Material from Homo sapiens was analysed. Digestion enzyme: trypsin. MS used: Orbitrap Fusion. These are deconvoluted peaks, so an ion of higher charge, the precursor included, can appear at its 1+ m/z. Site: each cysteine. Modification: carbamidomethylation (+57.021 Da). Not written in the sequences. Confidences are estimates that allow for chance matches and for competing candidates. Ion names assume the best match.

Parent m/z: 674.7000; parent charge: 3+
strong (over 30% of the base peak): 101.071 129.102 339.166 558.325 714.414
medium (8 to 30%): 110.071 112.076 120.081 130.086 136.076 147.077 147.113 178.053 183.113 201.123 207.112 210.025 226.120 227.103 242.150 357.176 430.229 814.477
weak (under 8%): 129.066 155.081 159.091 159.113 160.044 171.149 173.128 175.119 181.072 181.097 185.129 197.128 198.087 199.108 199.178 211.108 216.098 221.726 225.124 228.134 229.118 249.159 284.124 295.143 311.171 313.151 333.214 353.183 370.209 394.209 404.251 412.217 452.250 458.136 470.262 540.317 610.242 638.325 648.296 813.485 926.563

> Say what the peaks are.
y_6 = 558.33, b_3-H2O = 339.17, y_1-H2O = 129.10, Q immonium = 101.07, y_7 = 714.41, y_1 = 147.11, b_3 = 357.18, a_2 = 201.12, y_1-NH3 = 130.09, int PE = 227.10, int PGA = 226.12, int QL = 242.15, b_2-H2O = 211.11, int PGASV = 412.22, int PGAS = 313.15, y_8 = 813.49, b_4-H2O = 452.25, int VQ = 228.13, int PE-CO = 199.11, int GA = 129.07, int QS = 216.10, y_6-H2O = 540.32, int QLQ = 370.21, b_4 = 470.26, int GP = 155.08, y_3 = 333.21, int GPE = 284.12, y_9 = 926.56, b_2 = 229.12, int K(+27.99)PG = 311.17, y_4 = 404.25, int QS-H2O = 198.09

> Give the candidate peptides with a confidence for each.
#1 EVQLQQSGPELVK(+27.99)PGASVK | 90%

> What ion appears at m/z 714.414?
The annotation at m/z 714.414 is y_7, which stands for the last 7 residues (KPGASVK), charge 1+.

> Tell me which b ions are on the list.
b2, b3 and b4.